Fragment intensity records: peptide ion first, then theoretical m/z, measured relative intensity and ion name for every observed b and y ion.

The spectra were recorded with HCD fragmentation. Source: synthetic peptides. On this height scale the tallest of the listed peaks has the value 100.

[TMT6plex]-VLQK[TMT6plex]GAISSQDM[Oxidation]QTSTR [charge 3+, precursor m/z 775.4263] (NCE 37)
175.119,"40" [y1+]
276.167,"10" [y2+]
329.239,"66" [b1+]
363.199,"16" [y3+]
442.323,"33" [b2+]
464.246,"11" [y4+]
464.323,"29" [b4++]
492.834,"28" [b5++]
528.352,"97" [b6++]
570.381,"20" [b3+]
584.895,"72" [b7++]
592.305,"15" [y5+]
628.411,"33" [b8++]
671.927,"18" [b9++]
735.956,"18" [b10++]
739.340,"9" [y6+]
793.469,"100" [b11++]
854.367,"2" [y7+]
866.987,"5" [b12++]
877.949,"2" [y14++]
941.978,"4" [y15++]
998.520,"6" [y16++]
1055.698,"3" [b6+]
1069.458,"3" [y9+]
1156.490,"6" [y10+]

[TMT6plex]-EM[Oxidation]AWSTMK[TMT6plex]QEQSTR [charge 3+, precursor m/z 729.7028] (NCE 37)
175.119,"100" [y1+]
276.167,"15" [y2+]
359.213,"88" [b1+]
363.199,"19" [y3+]
491.257,"65" [y4+]
506.248,"15" [b2+]
553.312,"15" [y7++]
577.285,"23" [b3+]
618.832,"42" [y8++]
620.300,"23" [y5+]
669.356,"35" [y9++]
712.872,"42" [y10++]
748.358,"27" [y6+]
763.365,"8" [b4+]
784.404,"12" [b9++]
805.912,"42" [y11++]
841.430,"88" [y12++]
848.926,"19" [b10++]
850.397,"8" [b5+]
912.955,"8" [b11++]
914.948,"12" [y13++]
1006.995,"35" [b13++]
1105.616,"15" [y7+]
1236.657,"19" [y8+]
1337.704,"12" [y9+]
1424.736,"19" [y10+]
1610.816,"12" [y11+]

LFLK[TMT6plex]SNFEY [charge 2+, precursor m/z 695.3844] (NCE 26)
182.081,"20" [y1+]
261.160,"78" [b2+]
311.124,"18" [y2+]
366.254,"8" [b4++]
374.244,"9" [b3+]
458.192,"17" [y3+]
540.326,"38" [b7++]
565.308,"11" [y7++]
604.847,"33" [b8++]
638.842,"10" [y8++]
731.502,"100" [b4+]
818.534,"34" [b5+]
932.577,"88" [b6+]
1016.525,"64" [y6+]
1079.645,"57" [b7+]
1129.609,"80" [y7+]
1208.688,"14" [b8+]

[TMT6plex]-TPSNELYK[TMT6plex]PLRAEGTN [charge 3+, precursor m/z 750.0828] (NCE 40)
133.061,"20" [y1+]
234.108,"5" [y2+]
291.130,"1" [y3+]
331.218,"100" [b1+]
515.303,"9" [b3+]
607.856,"3" [y9++]
629.346,"18" [b4+]
647.311,"4" [y6+]
689.388,"4" [y10++]
696.400,"28" [b8++]
744.927,"1" [b9++]
745.930,"5" [y11++]
758.388,"30" [b5+]
760.395,"3" [y7+]
801.469,"5" [b10++]
857.448,"24" [y8+]
871.472,"13" [b6+]
910.989,"2" [y14++]
959.515,"13" [y15++]
979.559,"2" [b13++]
1034.536,"6" [b7+]
1214.705,"3" [y9+]
1377.769,"2" [y10+]

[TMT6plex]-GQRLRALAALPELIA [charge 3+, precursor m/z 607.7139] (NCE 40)
203.139,"6" [y2+]
420.772,"1" [b5++]
548.351,"4" [b8++]
583.870,"22" [b9++]
640.412,"33" [b10++]
688.938,"6" [b11++]
753.459,"100" [b12++]
810.001,"8" [b13++]

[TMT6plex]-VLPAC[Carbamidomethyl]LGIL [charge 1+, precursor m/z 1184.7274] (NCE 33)
329.239,"67" [b1+]
442.323,"100" [b2+]
539.375,"5" [b3+]
575.322,"1" [y5+]
610.413,"17" [b4+]
743.412,"14" [y7+]
770.443,"29" [b5+]
856.496,"7" [y8+]
883.527,"16" [b6+]
940.549,"27" [b7+]
1053.633,"17" [b8+]

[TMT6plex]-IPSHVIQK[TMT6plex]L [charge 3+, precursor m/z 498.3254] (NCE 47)
132.102,"1" [y1+]
332.703,"18" [b4++]
343.254,"100" [b1+]
382.237,"2" [b5++]
440.307,"11" [b2+]
489.360,"20" [y2+]
527.339,"100" [b3+]
617.418,"19" [y3+]
664.398,"10" [b4+]
730.502,"11" [y4+]
829.571,"2" [y5+]

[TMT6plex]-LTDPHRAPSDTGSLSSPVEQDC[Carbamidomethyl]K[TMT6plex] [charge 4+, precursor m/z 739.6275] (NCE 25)
268.657,"2" [y2++]
326.170,"11" [y3++]
376.276,"15" [y1+]
390.200,"11" [y4++]
454.721,"13" [y5++]
522.269,"4" [b13+++]
536.306,"30" [y2+]
552.781,"60" [y7++]
559.329,"49" [b3+]
559.963,"4" [b14+++]
588.974,"6" [b15+++]
596.297,"13" [y8++]
617.985,"4" [b16+++]
639.813,"4" [y9++]
650.336,"6" [b17+++]
651.333,"38" [y3+]
660.349,"4" [b10++]
683.359,"11" [b18+++]
696.356,"2" [y10++]
726.373,"21" [b19+++]
739.383,"100" [b12++]
769.059,"11" [b20+++]
779.392,"28" [y4+]
782.899,"11" [b13++]
799.727,"6" [y20+++]
807.401,"13" [b21+++]
839.442,"19" [b14++]
860.745,"2" [b22+++]
882.958,"21" [b15++]
908.435,"28" [y5+]
926.474,"57" [b16++]
1007.503,"6" [y6+]
1024.534,"28" [b18++]
1089.055,"13" [b19++]
1104.556,"21" [y7+]
1153.085,"2" [b20++]
1191.588,"4" [y8+]
1278.620,"2" [y9+]

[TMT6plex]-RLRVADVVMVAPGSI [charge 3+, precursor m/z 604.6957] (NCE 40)
132.102,"20" [y1+]
219.134,"26" [y2+]
276.155,"8" [y3+]
328.232,"4" [b3++]
373.208,"49" [y4+]
413.285,"6" [b5++]
470.798,"100" [b6++]
520.332,"32" [b7++]
569.867,"66" [b8++]
635.387,"100" [b9++]
684.921,"44" [b10++]
720.440,"19" [b11++]
940.589,"4" [b6+]

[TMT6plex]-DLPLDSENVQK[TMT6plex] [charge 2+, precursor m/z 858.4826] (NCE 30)
345.197,"92" [b1+]
376.276,"38" [y1+]
458.281,"100" [b2+]
504.334,"33" [y2+]
555.334,"10" [b3+]
603.403,"11" [y3+]
629.846,"11" [y9++]
668.418,"11" [b4+]
686.388,"8" [y10++]
717.446,"20" [y4+]
783.445,"88" [b5+]
846.488,"8" [y5+]
870.477,"4" [b6+]
933.520,"77" [y6+]
999.520,"11" [b7+]
1048.547,"14" [y7+]
1113.562,"13" [b8+]
1161.631,"5" [y8+]
1212.631,"11" [b9+]
1258.684,"63" [y9+]
1340.690,"7" [b10+]
1371.768,"13" [y10+]

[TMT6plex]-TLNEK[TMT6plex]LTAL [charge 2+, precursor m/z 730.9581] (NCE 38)
132.102,"2" [y1+]
203.139,"3" [y2+]
304.187,"2" [y3+]
331.218,"69" [b1+]
444.302,"32" [b2+]
522.826,"87" [b5++]
558.345,"26" [b3+]
579.368,"78" [b6++]
629.892,"100" [b7++]
665.411,"57" [b8++]
687.387,"39" [b4+]
774.529,"25" [y5+]
903.571,"11" [y6+]
1017.614,"20" [y7+]
1044.645,"2" [b5+]
1130.698,"19" [y8+]
1258.777,"2" [b7+]

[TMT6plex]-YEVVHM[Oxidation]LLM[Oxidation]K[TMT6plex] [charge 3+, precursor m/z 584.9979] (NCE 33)
262.159,"1" [y2++]
318.701,"6" [y3++]
375.243,"2" [y4++]
376.276,"26" [y1+]
393.234,"2" [b1+]
429.240,"100" [b5++]
448.761,"8" [y5++]
502.757,"98" [b6++]
517.290,"18" [y6++]
522.276,"9" [b2+]
523.311,"41" [y2+]
559.299,"52" [b7++]
615.841,"14" [b8++]
621.345,"21" [b3+]
636.395,"33" [y3+]
689.359,"3" [b9++]
720.413,"57" [b4+]
749.479,"19" [y4+]
857.472,"11" [b5+]
896.515,"4" [y5+]